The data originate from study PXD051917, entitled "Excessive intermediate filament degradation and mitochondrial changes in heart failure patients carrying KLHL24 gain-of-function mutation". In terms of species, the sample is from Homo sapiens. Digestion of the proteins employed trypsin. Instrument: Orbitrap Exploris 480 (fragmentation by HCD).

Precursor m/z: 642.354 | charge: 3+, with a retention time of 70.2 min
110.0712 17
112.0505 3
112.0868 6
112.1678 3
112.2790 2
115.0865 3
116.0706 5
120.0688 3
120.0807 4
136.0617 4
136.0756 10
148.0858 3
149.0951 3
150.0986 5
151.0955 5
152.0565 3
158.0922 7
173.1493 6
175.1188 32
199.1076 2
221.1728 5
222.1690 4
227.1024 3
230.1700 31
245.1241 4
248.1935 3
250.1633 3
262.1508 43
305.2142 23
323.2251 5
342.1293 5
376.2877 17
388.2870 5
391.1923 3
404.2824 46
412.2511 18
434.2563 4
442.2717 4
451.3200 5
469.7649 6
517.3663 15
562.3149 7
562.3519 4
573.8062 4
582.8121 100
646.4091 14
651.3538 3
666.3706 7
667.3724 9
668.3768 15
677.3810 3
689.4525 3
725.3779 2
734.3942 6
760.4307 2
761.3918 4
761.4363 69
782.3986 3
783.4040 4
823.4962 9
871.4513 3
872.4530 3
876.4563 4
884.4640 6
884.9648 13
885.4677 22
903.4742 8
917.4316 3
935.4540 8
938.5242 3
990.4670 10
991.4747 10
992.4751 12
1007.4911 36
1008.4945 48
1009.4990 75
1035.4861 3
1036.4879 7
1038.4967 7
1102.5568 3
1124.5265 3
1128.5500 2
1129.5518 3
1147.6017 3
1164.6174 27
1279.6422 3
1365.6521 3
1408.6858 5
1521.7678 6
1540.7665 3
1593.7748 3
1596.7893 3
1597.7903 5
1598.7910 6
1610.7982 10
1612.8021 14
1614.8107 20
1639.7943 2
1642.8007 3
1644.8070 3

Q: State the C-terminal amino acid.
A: Arginine, R.

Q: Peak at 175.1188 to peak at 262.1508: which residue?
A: The separation is 87.0320, consistent with serine (S) at residue mass 87.0320.

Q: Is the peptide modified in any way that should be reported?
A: Yes. Modification list: a TMTpro tag on the N-terminus and a TMTpro tag on K8.

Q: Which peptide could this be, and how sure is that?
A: (tmtpro)-VIEDPEDK(tmtpro)ESR 99%

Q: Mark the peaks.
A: 175.1188 [y1], 262.1508 [y2], 391.1923 [y3], 823.4962 [y4], 412.2511 [y4^2+], 938.5242 [y5], 469.7649 [y5^2+], 1164.6174 [y7], 582.8121 [y7^2+], 1279.6422 [y8], 1408.6858 [y9], 1521.7678 [y10], 761.3918 [y10^2+], 404.2824 [b1], 517.3663 [b2], 646.4091 [b3], 761.4363 [b4], 1102.5568 [b7], 158.0922 [y1-NH3], 245.1241 [y2-NH3], 573.8062 [y7-H2O^2+], 376.2877 [a1], 199.1076 [int(PE-CO)], 227.1024 [int(PE)], 342.1293 [int(EDP)], 562.3519 [int(K(tmtpro)E)], 677.3810 [int(EDK(tmtpro))], 903.4742 [int(PEDK(tmtpro)E)], 112.0868 [immonium R-NH3], 305.2142 [cleaved tag]
Looks chimeric with: (tmtpro)-EQYAQEHGLNFQR, 3+, precursor 641.99. Ions: 562.3149 [b2], 725.3779 [b3], 734.3942 [y6], 871.4513 [y7], 1128.5500 [y9]